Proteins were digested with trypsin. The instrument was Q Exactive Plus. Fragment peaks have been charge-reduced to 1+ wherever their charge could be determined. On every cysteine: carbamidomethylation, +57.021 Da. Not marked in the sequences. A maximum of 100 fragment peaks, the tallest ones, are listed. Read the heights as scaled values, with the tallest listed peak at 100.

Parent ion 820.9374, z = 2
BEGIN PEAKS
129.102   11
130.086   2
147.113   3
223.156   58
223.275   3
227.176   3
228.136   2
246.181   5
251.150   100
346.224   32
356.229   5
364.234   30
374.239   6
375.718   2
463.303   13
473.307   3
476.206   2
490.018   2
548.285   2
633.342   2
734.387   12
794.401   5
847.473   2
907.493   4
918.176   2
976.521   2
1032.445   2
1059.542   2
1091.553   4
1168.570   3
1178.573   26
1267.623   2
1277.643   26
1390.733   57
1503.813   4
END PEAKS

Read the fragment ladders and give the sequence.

With a charge of 2+, the precursor at m/z 820.9374 amounts to 1639.860 Da as a neutral molecule.

For the y series, read from the C-terminus and start from water plus a proton (19.018):
y1 147.113: +128.095 = K
y2 246.181: +99.068 = V
y3 374.239: +128.058 = Q
y4 473.307: +99.068 = V
y5 633.342: +160.035 = C(+57.02)
y6 734.387: +101.045 = T
y7 847.473: +113.086 = L/I
y8 976.521: +129.048 = E
y9 1091.553: +115.032 = D
y10 1178.573: +87.020 = S
y11 1277.643: +99.070 = V
y12 1390.733: +113.090 = L/I
y13 1503.813: +113.080 = L/I
Last y ion to MH+: 137.05 = H

b series, read from the N-terminus, starting from a proton (1.007):
b2 251.150: +250.143 = a gap, perhaps H + L/I
b3 364.234: +113.084 = L/I
b4 463.303: +99.069 = V
b 794.401: +331.098 = residues not identified by this step
b 907.493: +113.092 = L/I
b 1168.570: +261.077 = a gap, perhaps C(+57.02) + T, or M(+15.99) + N
b 1267.623: +99.053 = V
The last b ion falls 355.23 short of MH+ minus water, which corresponds to residues not identified by this step

Record: peptide HLLVSDEITCVQVK, matched; mass 1639.860 Da, calculated. The steps do not tell L from I, so the letters chosen there are not shown by the ladders.

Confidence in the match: confident
Fragment ions:
* 147.113 = y1
* 246.181 = y2
* 374.239 = y3
* 473.307 = y4
* 633.342 = y5
* 734.387 = y6
* 847.473 = y7
* 976.521 = y8
* 1091.553 = y9
* 1178.573 = y10
* 1277.643 = y11
* 1390.733 = y12
* 1503.813 = y13
* 251.150 = b2
* 364.234 = b3
* 463.303 = b4
* 794.401 = b7
* 907.493 = b8
* 1168.570 = b10
* 1267.623 = b11
* 129.102 = y1-H2O
* 130.086 = y1-NH3
* 356.229 = y3-H2O
* 346.224 = b3-H2O
* 223.156 = a2
* 227.176 = int. LL
* 228.136 = int. VQ